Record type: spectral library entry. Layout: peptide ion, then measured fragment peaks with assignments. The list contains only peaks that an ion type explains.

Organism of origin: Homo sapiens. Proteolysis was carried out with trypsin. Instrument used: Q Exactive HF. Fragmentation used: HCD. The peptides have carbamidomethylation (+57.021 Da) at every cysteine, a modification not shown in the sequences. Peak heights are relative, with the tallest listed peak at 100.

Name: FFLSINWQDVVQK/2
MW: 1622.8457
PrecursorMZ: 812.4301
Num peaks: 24
120.08 100 imm(F)
129.10 24 y1-H2O
130.09 7 y1-NH3
147.11 15 y1
159.09 8 imm(W)
258.15 13 y2-NH3
267.15 68 a2
275.17 8 y2
295.14 58 b2
374.24 14 y3
408.23 6 b3
473.31 8 y4
477.25 15 b4-H2O
495.26 6 b4
544.21 5 internal-NWQD
588.33 12 y5
699.36 9 y6-NH3
716.40 14 y6
902.48 20 y7
999.49 5 y8-NH3
1016.52 30 y8
1129.60 10 y9
1216.63 27 y10
1329.71 10 y11
ID confidence: 0.99

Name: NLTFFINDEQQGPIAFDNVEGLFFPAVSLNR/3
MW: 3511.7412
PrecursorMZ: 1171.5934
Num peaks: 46
268.16 3 internal-GPI
289.16 4 y2
311.17 13 b3-H2O
329.18 7 b3
377.15 4 internal-FDN
378.72 4 y7++
402.25 3 y3
458.24 10 b4-H2O
489.28 26 y4
605.30 3 b5-H2O
606.29 5 b5-NH3
623.32 13 b5
659.38 4 y6
718.40 5 b6-H2O
719.38 6 b6-NH3
736.41 10 b6
739.42 4 y7-NH3
756.44 100 y7
833.42 3 b7-NH3
850.45 4 b7
886.47 3 y8-NH3
903.50 70 y8
965.47 4 b8
1050.58 78 y9
1076.50 3 b9-H2O
1077.50 5 b9-NH3
1094.52 6 b9
1137.58 3 y21-NH3++
1163.67 14 y10
1204.56 3 b10-H2O
1220.68 54 y11
1331.70 5 y12-H2O
1333.62 7 b11-NH3
1349.72 59 y12
1389.66 5 b12-H2O
1390.64 7 b12-NH3
1407.66 9 b12
1562.84 9 y14
1599.78 4 b14-H2O
1600.77 5 b14-NH3
1617.80 8 b14
1671.82 4 b15-NH3
1677.86 11 y15
1688.82 8 b15
1824.95 11 y16
1895.99 7 y17
ID confidence: 0.99